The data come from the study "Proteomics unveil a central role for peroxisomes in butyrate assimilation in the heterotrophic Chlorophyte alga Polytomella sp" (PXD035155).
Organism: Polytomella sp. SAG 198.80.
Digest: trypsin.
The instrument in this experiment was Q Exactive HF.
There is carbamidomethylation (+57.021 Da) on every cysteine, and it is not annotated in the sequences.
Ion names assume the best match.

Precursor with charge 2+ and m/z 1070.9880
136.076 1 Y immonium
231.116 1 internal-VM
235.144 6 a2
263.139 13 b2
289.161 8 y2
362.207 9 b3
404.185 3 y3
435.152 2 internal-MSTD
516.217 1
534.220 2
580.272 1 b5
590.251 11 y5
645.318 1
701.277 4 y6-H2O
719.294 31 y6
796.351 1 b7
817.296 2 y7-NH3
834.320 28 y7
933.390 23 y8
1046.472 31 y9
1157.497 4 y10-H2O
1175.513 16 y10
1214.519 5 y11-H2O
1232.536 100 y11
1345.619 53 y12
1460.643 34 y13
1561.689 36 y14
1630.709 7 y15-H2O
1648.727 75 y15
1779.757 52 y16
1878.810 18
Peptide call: YVVMSTDLGELVDEGEDNR 99%
Modified residues: none; Formula: C89H141N23O36S; Calculated mass: 2139.9630 Da; Mass error: -0.7 ppm; Intensity explained: 96%; Residues the ladder does not order: Y1-V2, G15-E16, N18-R19